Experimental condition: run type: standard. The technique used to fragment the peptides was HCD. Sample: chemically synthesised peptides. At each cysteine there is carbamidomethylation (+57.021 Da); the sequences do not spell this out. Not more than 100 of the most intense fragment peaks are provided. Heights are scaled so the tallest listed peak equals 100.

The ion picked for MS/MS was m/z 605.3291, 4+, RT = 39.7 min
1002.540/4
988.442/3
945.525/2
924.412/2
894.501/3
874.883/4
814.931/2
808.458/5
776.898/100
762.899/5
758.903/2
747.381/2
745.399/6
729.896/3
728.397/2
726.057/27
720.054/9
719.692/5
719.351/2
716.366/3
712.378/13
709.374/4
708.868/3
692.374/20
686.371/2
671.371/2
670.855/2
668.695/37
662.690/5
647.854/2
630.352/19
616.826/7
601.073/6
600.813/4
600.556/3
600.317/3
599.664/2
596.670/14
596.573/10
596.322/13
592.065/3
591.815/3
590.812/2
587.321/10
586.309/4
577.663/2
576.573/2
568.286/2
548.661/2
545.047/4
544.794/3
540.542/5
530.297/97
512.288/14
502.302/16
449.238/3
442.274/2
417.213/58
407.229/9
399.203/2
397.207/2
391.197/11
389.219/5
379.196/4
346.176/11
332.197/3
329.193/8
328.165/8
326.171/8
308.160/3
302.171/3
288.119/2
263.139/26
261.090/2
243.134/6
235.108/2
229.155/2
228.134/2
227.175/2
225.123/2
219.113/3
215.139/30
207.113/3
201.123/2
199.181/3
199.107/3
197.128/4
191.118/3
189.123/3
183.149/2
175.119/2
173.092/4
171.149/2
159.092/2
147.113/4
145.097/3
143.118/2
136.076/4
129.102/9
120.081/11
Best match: ELTADTGLYLAARPGRCAELLK, 0.90
Backbone bonds with an ion: 8 of 21 | Observed mass: 2417.287 Da | Order taken from the database: E1-L2, L8-L10, A11-L21
Peak labels: [(147.113, "y1"), (671.371, "y12 2+"), (577.663, "y15 3+"), (894.501, "y16 2+"), (596.670, "y16 3+"), (630.352, "y17 3+"), (1002.540, "y18 2+"), (668.695, "y18 3+"), (692.374, "y19 3+"), (726.057, "y20 3+"), (544.794, "y20 4+"), (243.134, "b2"), (129.102, "y1-H2O"), (716.366, "y6-NH3"), (225.123, "b2-H2O"), (326.171, "b3-H2O"), (397.207, "b4-H2O"), (215.139, "a2"), (601.073, "precursor-NH3 4+"), (288.119, "internal TAD"), (136.076, "Imm-Y"), (545.047, "y20 4+ isotope")]